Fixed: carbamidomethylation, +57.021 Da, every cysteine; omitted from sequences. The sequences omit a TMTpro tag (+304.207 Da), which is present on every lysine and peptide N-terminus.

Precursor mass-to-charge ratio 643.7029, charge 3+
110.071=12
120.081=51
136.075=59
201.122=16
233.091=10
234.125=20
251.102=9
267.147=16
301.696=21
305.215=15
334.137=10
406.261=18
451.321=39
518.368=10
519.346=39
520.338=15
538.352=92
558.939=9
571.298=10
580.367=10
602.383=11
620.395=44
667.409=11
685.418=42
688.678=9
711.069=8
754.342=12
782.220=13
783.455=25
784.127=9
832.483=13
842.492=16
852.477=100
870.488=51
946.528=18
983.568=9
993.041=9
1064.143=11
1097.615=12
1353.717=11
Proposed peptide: TITYSINFFSK, secure
PTMs: only the fixed ones
Molecular formula: C79[13C]14H143N15[15N]4O24
Calculated mass: 1928.0904 Da
Error: -1.9 ppm
Share of listed intensity explained: 78%
Backbone bonds with an ion: 10 of 10
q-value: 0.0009
Species: Homo sapiens
Peak assignments:
110.071=12 <unassigned>
120.081=51 <imm F>
136.075=59 <imm Y>
201.122=16 <int(SI)>
233.091=10 <int(YS-H2O)>
234.125=20 <unassigned>
251.102=9 <int(YS)>
267.147=16 <unassigned>
301.696=21 <unassigned>
305.215=15 <intact tag>
334.137=10 <unassigned>
406.261=18 <b1>
451.321=39 <y1>
518.368=10 <unassigned>
519.346=39 <b2>
520.338=15 <y2-H2O>
538.352=92 <y2>
558.939=9 <unassigned>
571.298=10 <unassigned>
580.367=10 <unassigned>
602.383=11 <b3-H2O>
620.395=44 <b3>
667.409=11 <y3-H2O>
685.418=42 <y3>
688.678=9 <unassigned>
711.069=8 <unassigned>
754.342=12 <unassigned>
782.220=13 <unassigned>
783.455=25 <b4>
784.127=9 <unassigned>
832.483=13 <y4>
842.492=16 <a5>
852.477=100 <b5-H2O>
870.488=51 <b5>
946.528=18 <y5>
983.568=9 <b6>
993.041=9 <unassigned>
1064.143=11 <unassigned>
1097.615=12 <b7>
1353.717=11 <unassigned>

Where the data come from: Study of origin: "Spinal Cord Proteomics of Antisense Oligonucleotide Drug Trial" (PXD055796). The material is from Homo sapiens. The sample: run type: fraction series; material: spinal cord tissue; extract: high-pH reversed-phase peptide fraction; fraction: 43. The peptides result from digestion with trypsin. For these measurements the instrument was Orbitrap Astral and fragmentation was done by HCD.